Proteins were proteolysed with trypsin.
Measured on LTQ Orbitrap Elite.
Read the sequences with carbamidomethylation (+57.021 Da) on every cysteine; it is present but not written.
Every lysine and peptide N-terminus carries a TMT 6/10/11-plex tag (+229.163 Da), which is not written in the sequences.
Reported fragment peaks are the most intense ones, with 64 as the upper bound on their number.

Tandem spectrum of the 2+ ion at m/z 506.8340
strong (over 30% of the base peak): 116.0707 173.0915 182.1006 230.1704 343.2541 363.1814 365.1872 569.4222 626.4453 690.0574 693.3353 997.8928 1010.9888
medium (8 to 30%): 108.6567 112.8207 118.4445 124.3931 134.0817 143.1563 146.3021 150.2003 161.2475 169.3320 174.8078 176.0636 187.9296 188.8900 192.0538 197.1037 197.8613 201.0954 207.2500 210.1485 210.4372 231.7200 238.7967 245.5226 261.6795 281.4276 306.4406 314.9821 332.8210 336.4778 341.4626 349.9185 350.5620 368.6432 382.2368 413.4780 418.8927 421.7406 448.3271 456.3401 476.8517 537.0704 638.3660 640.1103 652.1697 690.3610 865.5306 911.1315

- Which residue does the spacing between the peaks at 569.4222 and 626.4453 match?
  Difference 57.0231, in line with glycine (G) (residue mass 57.0215).

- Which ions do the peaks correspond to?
  116.07: y1, 173.09: y2, 343.25: b1, 456.34: b2, 569.42: b3, 626.45: b4, 230.17: whole tag

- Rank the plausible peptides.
  LLLGITGP (98%)

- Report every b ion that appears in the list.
  b1, b2, b3 and b4.

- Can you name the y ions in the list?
  y1 and y2.

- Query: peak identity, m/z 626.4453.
  What appears at m/z 626.4453 is b4, namely the first 4 residues (LLLG), charge 1+.